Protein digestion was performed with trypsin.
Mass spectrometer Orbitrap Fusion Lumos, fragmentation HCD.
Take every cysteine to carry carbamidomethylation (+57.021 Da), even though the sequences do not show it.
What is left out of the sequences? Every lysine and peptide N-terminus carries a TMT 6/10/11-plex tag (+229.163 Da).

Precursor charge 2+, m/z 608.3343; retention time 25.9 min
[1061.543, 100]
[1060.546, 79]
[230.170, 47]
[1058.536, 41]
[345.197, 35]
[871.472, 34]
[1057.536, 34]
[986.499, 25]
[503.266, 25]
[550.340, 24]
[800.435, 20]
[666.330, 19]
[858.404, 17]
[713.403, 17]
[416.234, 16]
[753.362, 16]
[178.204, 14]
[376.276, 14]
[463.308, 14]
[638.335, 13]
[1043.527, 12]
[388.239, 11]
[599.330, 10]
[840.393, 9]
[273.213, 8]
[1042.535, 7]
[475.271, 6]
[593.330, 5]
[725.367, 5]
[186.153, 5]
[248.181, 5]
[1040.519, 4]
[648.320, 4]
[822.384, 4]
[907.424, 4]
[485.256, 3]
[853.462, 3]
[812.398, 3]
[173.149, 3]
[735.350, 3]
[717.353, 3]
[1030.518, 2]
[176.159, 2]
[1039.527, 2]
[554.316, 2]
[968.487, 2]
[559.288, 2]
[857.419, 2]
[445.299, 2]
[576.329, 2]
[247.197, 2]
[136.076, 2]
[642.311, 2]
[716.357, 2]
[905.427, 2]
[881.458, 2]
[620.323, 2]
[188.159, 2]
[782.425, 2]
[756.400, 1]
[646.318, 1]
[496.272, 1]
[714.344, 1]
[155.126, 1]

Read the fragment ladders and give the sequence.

A neutral mass of 1214.654 Da follows from the precursor at m/z 608.3343 with charge 2+.

The y ions, taken from the C-terminus, build up from water plus a proton (19.018):
y1 376.276: +357.258 = K(+229.16)
y2 463.308: +87.032 = S
y3 550.340: +87.032 = S
y4 713.403: +163.063 = Y
y5 800.435: +87.032 = S
y6 871.472: +71.037 = A
Step from the last y ion to MH+: 344.19 = D with the terminal +229.16

Reading from the N-terminal end, the b series starts at a proton (1.007):
b1 345.197: +344.190 = D with the terminal +229.16
b2 416.234: +71.037 = A
b3 503.266: +87.032 = S
b4 666.330: +163.064 = Y
b5 753.362: +87.032 = S
b6 840.393: +87.031 = S
The whole peptide (MH+ - H2O) lies 357.26 above the last b ion, matching K(+229.16)

DASYSSK, calculated mass 1214.655 Da, is the peptide that was matched.

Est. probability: 99%
Assigned peaks: 136.08 Y immonium, 230.17 whole tag, 345.20 b1+, 376.28 y1+, 388.24 a2+, 416.23 b2+, 445.30 y2-H2O+, 463.31 y2+, 475.27 a3+, 485.26 b3-H2O+, 503.27 b3+, 550.34 y3+, 599.33 p-H2O++, 638.34 a4+, 648.32 b4-H2O+, 666.33 b4+, 713.40 y4+, 725.37 a5+, 735.35 b5-H2O+, 753.36 b5+, 782.43 y5-H2O+, 800.44 y5+, 812.40 a6+, 822.38 b6-H2O+, 840.39 b6+, 853.46 y6-H2O+, 871.47 y6+